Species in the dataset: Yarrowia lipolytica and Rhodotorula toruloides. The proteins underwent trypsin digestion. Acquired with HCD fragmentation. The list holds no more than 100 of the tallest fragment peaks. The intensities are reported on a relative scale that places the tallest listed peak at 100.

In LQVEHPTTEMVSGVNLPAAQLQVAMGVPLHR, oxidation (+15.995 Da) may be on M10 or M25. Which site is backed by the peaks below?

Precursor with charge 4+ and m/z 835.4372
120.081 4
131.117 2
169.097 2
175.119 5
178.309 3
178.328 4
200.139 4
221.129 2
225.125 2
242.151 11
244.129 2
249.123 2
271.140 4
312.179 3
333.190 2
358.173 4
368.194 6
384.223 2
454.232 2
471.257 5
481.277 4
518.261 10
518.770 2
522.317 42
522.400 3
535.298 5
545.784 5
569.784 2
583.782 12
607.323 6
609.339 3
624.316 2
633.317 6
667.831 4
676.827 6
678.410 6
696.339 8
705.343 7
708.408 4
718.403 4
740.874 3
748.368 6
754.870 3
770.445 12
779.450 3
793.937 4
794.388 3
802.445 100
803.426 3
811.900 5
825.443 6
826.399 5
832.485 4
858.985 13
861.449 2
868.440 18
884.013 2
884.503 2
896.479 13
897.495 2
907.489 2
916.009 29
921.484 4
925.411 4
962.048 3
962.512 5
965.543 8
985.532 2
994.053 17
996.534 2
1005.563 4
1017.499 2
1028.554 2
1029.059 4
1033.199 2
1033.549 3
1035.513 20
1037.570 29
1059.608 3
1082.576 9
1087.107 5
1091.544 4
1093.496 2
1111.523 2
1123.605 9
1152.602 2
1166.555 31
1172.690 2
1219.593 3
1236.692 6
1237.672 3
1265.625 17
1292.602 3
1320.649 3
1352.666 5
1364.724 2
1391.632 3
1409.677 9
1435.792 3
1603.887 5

M25 accounts for y15++ at 802.445, y17++ at 916.009 and b10+ at 1166.555, which M10 cannot do. The site is M25, that is, LQVEHPTTEMVSGVNLPAAQLQVAM(ox)GVPLHR.

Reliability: firm, 99%
Assignments: internal-PA (169.10), y1+ (175.12), b2-NH3+ (225.13), b2+ (242.15), internal-VSG (244.13), internal-GVN (271.14), y2+ (312.18), internal-SGVN (358.17), internal-PAAQ (368.19), internal-GVNL (384.22), internal-PAAQL (481.28), b9++ (518.26), y4+ (522.32), y15+++ (535.30), b10++ (583.78), b5+ (607.32), internal-PAAQLQ (609.34), b11-H2O++ (624.32), b11++ (633.32), b12-H2O++ (667.83), b12++ (676.83), y6+ (678.41), b13-H2O++ (696.34), b13++ (705.34), y13++ (718.40), b14++ (754.87), y15-CH4SO++ (770.45), y15-NH3++ (793.94), y15++ (802.45), b15++ (811.90), y7+ (825.44), y8-CH4SO+ (832.49), y16++ (858.99), b16++ (868.44), y17-CH4SO++ (884.01), y8+ (896.48), y17-NH3++ (907.49), y17++ (916.01), y19-CH4SO++ (962.05), y18++ (965.54), y19-NH3++ (985.53), y19++ (994.05), y20-CH4SO++ (1005.56), b9-H2O+ (1017.50), y20-H2O++ (1028.55), y20-NH3++ (1029.06), y29+++ (1033.20), b9+ (1035.51), y20++ (1037.57), y10-CH4SO+ (1059.61), y21++ (1087.11), y10+ (1123.61), b10+ (1166.56), y11-CH4SO+ (1172.69), y11+ (1236.69), b11+ (1265.63), b12+ (1352.67), b13+ (1409.68), y13+ (1435.79), y15+ (1603.89)